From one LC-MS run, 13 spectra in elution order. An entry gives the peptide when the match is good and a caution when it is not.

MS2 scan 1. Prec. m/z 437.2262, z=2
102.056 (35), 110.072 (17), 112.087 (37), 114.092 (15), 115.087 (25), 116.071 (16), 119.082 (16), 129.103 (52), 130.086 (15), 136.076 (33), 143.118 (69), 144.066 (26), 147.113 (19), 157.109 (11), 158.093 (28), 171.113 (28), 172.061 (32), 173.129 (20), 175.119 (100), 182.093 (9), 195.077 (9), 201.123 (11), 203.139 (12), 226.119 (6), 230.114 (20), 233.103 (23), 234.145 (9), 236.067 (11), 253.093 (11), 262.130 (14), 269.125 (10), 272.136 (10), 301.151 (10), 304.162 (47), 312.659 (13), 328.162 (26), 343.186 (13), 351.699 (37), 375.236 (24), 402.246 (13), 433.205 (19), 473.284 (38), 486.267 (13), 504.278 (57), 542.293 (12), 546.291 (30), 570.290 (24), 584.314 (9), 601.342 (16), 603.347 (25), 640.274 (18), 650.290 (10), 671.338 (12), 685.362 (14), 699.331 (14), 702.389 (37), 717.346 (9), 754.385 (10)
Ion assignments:
ion	m/z
y1+	175.119
y2+	304.162
y3+	433.205
y4+	546.291
b4+	328.162
b6+	570.290
b7+	699.331
y1-H2O+	157.109
y1-NH3+	158.093
a2+	129.103
a6+	542.293
a7+	671.338
imm. E	102.056
imm. R-NH3	112.087
Best match: GVNGIEER
Match probability: 98%
Next best: none
Formula: C35H60N12O14
Measured neutral mass: 872.438 Da
Order not shown by the fragments: G1-G4

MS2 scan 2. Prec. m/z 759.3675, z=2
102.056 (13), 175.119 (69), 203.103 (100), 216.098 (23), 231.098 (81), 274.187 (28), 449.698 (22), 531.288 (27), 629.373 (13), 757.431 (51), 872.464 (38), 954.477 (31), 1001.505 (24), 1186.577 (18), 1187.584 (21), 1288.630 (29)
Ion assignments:
ion	m/z
y1+	175.119
y2+	274.187
y5+	629.373
y6+	757.431
y7+	872.464
y8+	1001.505
y10+	1186.577
b2+	231.098
a2+	203.103
int(TN)	216.098
imm. E	102.056
y10+ 13C	1187.584
Best match: TETNAEN(deam)QQNLVR
Match probability: 95%
Next best: none
Formula: C60H100N20O26
Measured neutral mass: 1516.720 Da
Order not shown by the fragments: T1-E2, N4-A5, Q9-L11

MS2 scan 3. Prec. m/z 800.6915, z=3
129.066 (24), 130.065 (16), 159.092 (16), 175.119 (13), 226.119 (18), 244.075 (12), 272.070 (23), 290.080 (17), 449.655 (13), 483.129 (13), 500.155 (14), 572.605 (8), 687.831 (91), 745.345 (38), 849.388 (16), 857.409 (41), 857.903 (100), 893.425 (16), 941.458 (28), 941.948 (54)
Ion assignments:
ion	m/z
y1+	175.119
y13++	687.831
y14++	745.345
y16++	857.903
y17++	893.425
y18++	941.948
b2+	290.080
y16-NH3++	849.388
b2-H2O+	272.070
b4-H2O+	500.155
int(GA)	129.066
int(PQ)	226.119
Best match: EC(cam)NNPAPQN(deam)GGASC(cam)PGREVQTR
Match probability: 90%
Next best: none
Formula: C93H150N34O37S2
Measured neutral mass: 2399.053 Da
Order not shown by the fragments: E1-C2, P7-Q8, G10-T21

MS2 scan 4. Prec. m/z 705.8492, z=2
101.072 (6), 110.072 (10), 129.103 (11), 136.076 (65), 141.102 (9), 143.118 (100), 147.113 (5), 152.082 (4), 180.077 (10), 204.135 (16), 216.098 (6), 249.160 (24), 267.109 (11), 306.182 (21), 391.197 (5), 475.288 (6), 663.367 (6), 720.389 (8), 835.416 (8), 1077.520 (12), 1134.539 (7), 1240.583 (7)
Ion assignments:
ion	m/z
y1+	147.113
y4+	475.288
y6+	663.367
y10+	1077.520
y11+	1240.583
b3+	391.197
y1-H2O+	129.103
a1+	143.118
a2+	306.182
int(SQ)	216.098
imm. Q	101.072
imm. Y	136.076
Best match: (cam)-IYGNQDTSSQLK
Match probability: 70%
Next best: none
Measured neutral mass: 1409.684 Da

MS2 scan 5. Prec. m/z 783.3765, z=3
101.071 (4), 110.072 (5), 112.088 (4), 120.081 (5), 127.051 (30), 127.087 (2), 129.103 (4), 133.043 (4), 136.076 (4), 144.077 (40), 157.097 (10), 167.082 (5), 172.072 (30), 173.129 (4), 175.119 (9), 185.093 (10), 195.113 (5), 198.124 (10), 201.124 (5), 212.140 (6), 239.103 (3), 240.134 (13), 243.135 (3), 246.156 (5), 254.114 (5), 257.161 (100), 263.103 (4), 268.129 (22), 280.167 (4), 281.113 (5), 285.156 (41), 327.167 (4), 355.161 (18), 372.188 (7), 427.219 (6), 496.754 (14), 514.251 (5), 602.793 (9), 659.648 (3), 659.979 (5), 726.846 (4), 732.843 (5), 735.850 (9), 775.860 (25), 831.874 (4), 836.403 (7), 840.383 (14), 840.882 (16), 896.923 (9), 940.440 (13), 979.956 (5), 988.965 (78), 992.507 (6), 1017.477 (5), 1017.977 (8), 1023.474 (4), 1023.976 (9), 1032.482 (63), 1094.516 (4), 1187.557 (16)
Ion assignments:
ion	m/z
y1+	175.119
y7+	836.403
y8+	992.507
y8++	496.754
y10++	602.793
y13++	775.860
y14++	840.383
y15++	896.923
y16++	940.440
y17++	988.965
y17+++	659.648
y18++	1032.482
b1+	172.072
b2+	285.156
b3+	372.188
y10-NH3+	1187.557
y14-NH3++	831.874
y17-H2O++	979.956
y18-H2O++	1023.474
y18-NH3++	1023.976
b2-NH3+	268.129
b3-NH3+	355.161
b15-NH3++	840.882
a1+	144.077
a2+	257.161
int(SP-CO)	157.097
int(SP-H2O)	167.082
int(LS-CO)	173.129
int(SP)	185.093
int(LS)	201.124
int(LE)	243.135
int(PSLE)	427.219
int(PSLES)	514.251
imm. Q	101.071
imm. R-NH3	112.088
imm. C(cam)	133.043
imm. Y	136.076
y17+++ 13C	659.979
Best match: (cam)-NLSPSLESC(cam)VPDRGQQYQGR
Match probability: 70%
Next best: none
Measured neutral mass: 2347.108 Da

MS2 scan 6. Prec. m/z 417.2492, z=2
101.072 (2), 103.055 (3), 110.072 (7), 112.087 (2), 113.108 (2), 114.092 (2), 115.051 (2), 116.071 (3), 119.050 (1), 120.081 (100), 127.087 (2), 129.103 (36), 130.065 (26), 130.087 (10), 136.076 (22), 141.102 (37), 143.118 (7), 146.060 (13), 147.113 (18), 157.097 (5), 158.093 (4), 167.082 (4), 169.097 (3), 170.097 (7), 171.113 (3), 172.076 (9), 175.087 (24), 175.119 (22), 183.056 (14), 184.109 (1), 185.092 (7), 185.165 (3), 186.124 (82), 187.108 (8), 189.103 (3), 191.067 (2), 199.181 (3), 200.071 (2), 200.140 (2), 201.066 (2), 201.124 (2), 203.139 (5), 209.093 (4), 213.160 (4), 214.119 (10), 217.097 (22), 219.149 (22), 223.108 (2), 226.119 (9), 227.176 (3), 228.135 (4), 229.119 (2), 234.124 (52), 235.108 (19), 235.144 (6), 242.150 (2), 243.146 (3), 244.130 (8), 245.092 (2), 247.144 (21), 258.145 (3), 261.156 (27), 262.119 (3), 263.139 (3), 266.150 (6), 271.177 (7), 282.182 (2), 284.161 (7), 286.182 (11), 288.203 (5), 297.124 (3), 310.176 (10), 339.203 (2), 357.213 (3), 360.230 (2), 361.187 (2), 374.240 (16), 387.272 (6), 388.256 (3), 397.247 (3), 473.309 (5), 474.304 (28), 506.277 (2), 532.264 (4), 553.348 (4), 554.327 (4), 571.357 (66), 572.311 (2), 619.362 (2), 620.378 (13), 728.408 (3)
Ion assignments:
ion	m/z
y1+	147.113
y2+	261.156
y3+	374.240
y4+	473.309
y5+	620.378
y6++	360.230
b1+	115.051
b2+	214.119
b3+	361.187
y1-H2O+	129.103
y1-NH3+	130.087
y2-H2O+	243.146
y2-NH3+	244.130
y3-NH3+	357.213
a2+	186.124
imm. F	120.081
Best match: (cam)-GVFVLNK
Match probability: 90%
Next best: none
Formula: C39H64N10O10
Measured neutral mass: 832.484 Da
Order not shown by the fragments: none

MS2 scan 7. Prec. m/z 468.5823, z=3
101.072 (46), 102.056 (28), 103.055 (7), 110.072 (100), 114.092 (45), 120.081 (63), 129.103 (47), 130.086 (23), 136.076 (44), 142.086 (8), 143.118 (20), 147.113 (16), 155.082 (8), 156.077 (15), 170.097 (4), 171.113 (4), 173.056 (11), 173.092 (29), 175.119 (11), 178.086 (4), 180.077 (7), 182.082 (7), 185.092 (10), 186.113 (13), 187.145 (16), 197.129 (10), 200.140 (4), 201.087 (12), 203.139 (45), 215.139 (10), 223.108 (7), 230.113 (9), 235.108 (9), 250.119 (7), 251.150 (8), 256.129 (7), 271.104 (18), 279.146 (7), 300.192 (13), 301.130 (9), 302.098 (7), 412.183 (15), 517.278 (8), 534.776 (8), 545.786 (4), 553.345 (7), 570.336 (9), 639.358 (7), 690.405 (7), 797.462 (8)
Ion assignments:
ion	m/z
y1+	147.113
y4+	553.345
y5+	690.405
y8++	517.278
y9++	545.786
b2+	201.087
y1-H2O+	129.103
y1-NH3+	130.086
a2+	173.092
int(GDE)	302.098
imm. E	102.056
imm. H	110.072
Best match: AEIGDEVHVH(cam)LK
Match probability: 65%
Next best: AEIGDEVH(cam)VHLK [5%]
These differ only in where the modification sits.
Measured neutral mass: 1402.725 Da

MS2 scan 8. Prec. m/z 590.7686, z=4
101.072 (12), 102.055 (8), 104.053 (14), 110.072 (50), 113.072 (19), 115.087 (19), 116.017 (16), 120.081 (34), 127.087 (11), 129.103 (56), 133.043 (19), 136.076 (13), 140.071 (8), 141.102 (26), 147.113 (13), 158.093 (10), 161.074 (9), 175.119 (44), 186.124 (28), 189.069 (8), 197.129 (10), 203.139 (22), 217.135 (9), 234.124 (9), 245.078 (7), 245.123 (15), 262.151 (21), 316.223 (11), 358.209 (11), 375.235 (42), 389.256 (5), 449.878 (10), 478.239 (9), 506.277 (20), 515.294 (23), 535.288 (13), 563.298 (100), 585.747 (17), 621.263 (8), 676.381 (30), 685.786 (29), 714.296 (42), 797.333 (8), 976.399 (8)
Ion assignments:
ion	m/z
y1+	175.119
y2+	262.151
y3+	375.235
y4+	506.277
y5+	563.298
y6+	676.381
b8+	976.399
b9++	585.747
b10++	621.263
b11++	685.786
b12++	714.296
y1-NH3+	158.093
y2-NH3+	245.123
y3-NH3+	358.209
int(GM-CO)	161.074
int(GM)	189.069
int(ED)	245.078
imm. Q	101.072
imm. E	102.055
imm. M	104.053
imm. H	110.072
imm. C(cam)	133.043
Best match: KEDSC(cam)QLDH(cam)AEGPC(cam)LGMISR
Match probability: 50%
Next best: (cam)-KEDSC(cam)QLDHAEGPC(cam)LGMISR [15%]
These differ only in where the modification sits.
Measured neutral mass: 2359.045 Da

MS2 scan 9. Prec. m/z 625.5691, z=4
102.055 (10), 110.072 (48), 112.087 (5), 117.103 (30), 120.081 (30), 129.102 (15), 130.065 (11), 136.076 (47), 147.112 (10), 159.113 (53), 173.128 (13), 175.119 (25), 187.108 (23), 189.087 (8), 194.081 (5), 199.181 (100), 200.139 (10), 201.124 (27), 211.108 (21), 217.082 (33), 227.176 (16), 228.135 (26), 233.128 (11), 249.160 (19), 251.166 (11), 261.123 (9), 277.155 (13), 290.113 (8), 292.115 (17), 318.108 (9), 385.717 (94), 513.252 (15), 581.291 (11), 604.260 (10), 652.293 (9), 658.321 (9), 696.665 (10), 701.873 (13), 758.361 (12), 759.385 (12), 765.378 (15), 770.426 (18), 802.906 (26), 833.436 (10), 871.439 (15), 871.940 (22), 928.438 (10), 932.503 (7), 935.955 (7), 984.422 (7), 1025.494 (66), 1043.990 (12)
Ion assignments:
ion	m/z
y1+	175.119
y4++	251.166
y7+	770.426
y7++	385.717
y12++	701.873
y13++	759.385
y14++	802.906
y15++	871.439
y15+++	581.291
y16++	935.955
y18++	1043.990
y20+++	758.361
b2+	227.176
a2+	199.181
int(SV-CO)	159.113
int(IS-CO)	173.128
int(SV)	187.108
int(DT-CO)	189.087
int(IS)	201.124
int(DT)	217.082
int(IY-CO)	249.160
int(IY)	277.155
imm. E	102.055
imm. H	110.072
imm. R-NH3	112.087
imm. Y	136.076
y15++ 13C	871.940
Best match: LISVDTEHSDIYLQN(deam)GPDRIGR
Match probability: 90%
Next best: none
Formula: C107H171N31O38
Measured neutral mass: 2498.247 Da
Order not shown by the fragments: S3-V4, D5-T6, I11-N15, G16-D18, R19-G21

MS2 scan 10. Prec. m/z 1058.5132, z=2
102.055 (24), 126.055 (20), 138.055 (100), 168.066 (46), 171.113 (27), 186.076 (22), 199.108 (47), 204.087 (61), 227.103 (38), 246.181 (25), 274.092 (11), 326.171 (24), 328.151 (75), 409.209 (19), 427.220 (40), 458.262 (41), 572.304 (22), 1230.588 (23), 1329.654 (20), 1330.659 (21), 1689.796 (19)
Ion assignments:
ion	m/z
y2+	246.181
y4+	458.262
y5+	572.304
y11+	1230.588
y12+	1329.654
y15+	1689.796
b2+	199.108
b3+	328.151
b4+	427.220
b4-H2O+	409.209
a2+	171.113
int(PE)	227.103
int(PEV)	326.171
imm. E	102.055
y12+ 13C	1330.659
Best match: TPEVTC(cam)VVVDVSQ(deam)ENPDVK
Match probability: 80%
Next best: none
Measured neutral mass: 2115.012 Da

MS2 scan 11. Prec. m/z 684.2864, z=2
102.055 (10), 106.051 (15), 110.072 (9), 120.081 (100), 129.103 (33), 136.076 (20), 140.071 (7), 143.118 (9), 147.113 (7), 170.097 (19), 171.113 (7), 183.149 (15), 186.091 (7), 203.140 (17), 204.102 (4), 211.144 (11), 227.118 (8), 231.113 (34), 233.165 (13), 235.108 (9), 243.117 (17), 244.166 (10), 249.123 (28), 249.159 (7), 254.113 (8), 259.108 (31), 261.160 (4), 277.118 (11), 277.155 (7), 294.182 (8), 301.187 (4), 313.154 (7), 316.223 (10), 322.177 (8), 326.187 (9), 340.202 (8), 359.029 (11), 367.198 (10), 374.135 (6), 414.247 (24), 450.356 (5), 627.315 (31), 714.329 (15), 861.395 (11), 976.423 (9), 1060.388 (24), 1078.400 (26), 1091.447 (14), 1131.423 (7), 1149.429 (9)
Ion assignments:
ion	m/z
y1+	106.051
y7+	714.329
y8+	861.395
y9+	976.423
y10+	1091.447
b2+	277.118
b9+	1078.400
b10+	1149.429
b2-H2O+	259.108
b3-H2O+	374.135
b9-H2O+	1060.388
b10-H2O+	1131.423
a1+	102.055
a2+	249.123
int(FS)	235.108
imm. F	120.081
Best match: EFDDFSLSDALS + a sodium ion in place of a proton (+21.982 Da) (site open)
Match probability: 90%
Next best: none
Measured neutral mass: 1366.558 Da

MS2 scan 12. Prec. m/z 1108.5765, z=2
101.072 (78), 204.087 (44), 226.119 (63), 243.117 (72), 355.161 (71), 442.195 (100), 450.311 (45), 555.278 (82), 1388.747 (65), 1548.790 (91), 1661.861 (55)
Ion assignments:
ion	m/z
y13+	1388.747
y14+	1548.790
y15+	1661.861
b4+	442.195
b5+	555.278
int(PQ)	226.119
int(PQE)	355.161
imm. Q	101.072
Best match: SPQELLC(cam)GASLISDRWVLTA
Match probability: 60%
Next best: none
Measured neutral mass: 2215.138 Da

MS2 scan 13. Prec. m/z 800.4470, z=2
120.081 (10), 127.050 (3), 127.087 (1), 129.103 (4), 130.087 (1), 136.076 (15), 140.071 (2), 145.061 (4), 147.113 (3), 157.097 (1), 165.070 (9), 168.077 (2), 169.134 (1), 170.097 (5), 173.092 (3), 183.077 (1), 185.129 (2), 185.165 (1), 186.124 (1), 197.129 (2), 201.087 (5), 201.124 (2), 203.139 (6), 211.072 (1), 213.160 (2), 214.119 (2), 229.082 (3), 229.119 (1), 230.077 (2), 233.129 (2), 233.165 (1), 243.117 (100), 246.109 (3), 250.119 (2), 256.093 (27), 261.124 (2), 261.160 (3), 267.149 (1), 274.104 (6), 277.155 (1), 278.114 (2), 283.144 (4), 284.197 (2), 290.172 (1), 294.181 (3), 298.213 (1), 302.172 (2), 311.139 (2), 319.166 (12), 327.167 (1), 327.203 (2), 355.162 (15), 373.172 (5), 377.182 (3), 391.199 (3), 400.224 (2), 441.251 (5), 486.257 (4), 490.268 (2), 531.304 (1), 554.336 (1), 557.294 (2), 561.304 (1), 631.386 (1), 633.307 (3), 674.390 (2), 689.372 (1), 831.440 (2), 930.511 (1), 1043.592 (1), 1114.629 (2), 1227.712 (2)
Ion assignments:
ion	m/z
y1+	147.113
y2+	294.181
y3+	441.251
y4+	554.336
y6+	831.440
y7+	930.511
y8+	1043.592
y9+	1114.629
y10+	1227.712
b2+	274.104
b3+	373.172
b4+	486.257
b5+	557.294
y1-H2O+	129.103
y1-NH3+	130.087
y2-NH3+	277.155
b2-H2O+	256.093
b3-H2O+	355.162
a1+	145.061
a2+	246.109
int(VLA)	284.197
int(LAL)	298.213
int(LVN)	327.203
int(VNY)	377.182
int(NYI)	391.199
int(LVNY)	490.268
imm. F	120.081
imm. Y	136.076
Best match: (cam)-DTVLALVNYIFFK
Match probability: 65%
Next best: D(cam)TVLALVNYIFFK [5%]
These differ only in where the modification sits.
Measured neutral mass: 1598.879 Da

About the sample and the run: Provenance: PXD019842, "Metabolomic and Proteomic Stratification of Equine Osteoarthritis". Biological source: Equus caballus. Experimental condition: material: synovial fluid; extract: ProteoMiner depleted. Digestion: trypsin. Instrument for these spectra: Q Exactive.